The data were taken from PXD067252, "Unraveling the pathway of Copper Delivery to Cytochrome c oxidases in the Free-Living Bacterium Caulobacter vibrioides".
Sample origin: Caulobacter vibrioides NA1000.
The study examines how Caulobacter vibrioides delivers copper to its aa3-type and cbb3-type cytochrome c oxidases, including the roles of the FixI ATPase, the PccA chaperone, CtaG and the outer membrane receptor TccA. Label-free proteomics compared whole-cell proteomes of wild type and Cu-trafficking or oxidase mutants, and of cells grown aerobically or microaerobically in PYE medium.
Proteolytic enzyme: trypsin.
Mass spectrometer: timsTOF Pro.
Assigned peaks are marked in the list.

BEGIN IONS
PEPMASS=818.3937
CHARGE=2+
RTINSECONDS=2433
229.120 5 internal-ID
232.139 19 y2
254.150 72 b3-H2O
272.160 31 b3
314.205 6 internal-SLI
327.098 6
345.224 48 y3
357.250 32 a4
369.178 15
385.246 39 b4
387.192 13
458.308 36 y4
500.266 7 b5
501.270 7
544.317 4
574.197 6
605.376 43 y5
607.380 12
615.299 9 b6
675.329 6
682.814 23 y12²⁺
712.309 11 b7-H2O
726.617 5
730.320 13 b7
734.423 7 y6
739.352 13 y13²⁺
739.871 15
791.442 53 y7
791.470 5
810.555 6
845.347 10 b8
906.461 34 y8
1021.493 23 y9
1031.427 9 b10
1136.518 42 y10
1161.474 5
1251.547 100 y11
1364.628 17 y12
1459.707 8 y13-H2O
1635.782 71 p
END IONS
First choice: ASLIDDDDGEFLIGR 99%
Theoretical neutral mass: 1634.7788 Da
Mass error: -3.6 ppm
Matched intensity: 88%
Backbone bonds with an ion: 12 of 14
Species: Caulobacter vibrioides
Residues whose order the peaks leave open: A1-S2, G14-R15